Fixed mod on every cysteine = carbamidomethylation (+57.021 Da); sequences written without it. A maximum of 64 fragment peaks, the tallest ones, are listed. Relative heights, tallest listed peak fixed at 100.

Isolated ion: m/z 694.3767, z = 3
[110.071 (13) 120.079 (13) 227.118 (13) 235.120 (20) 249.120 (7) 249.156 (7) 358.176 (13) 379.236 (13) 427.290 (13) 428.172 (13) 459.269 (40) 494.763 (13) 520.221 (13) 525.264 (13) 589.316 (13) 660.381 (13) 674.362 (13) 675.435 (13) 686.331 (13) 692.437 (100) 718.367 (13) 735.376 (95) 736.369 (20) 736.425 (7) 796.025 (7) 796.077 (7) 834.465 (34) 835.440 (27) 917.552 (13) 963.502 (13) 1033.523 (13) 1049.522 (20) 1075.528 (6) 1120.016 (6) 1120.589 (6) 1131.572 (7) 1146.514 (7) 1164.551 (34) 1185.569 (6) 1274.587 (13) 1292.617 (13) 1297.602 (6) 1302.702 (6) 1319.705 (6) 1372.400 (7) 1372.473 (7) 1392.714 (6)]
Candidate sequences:
  HKLSIIPQDSQVFEGNIR: strong, 90%
Formula: C92H149N27O28
Calculated monoisotopic mass: 2080.1065 Da
Bonds covered: 7 of 17
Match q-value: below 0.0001
Residues the ladder does not order: H1-L3, S4-I6, S10-V12, F13-E14, G15-R18
Labelled peaks:
110.071,H immonium
120.079,F immonium
379.236,b3
427.290,internal LSII
428.172,internal PQDS
459.269,y4
525.264,y9²⁺
686.331,y12-H2O²⁺
692.437,b6
735.376,y6
917.552,b8
963.502,y17-H2O²⁺
1049.522,y9
1164.551,y10
1274.587,y11-H2O
1292.617,y11

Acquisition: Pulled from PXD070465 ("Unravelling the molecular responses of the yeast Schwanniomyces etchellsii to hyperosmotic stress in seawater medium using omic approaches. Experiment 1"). For digestion, trypsin was used. Spectra were acquired on TripleTOF 6600+.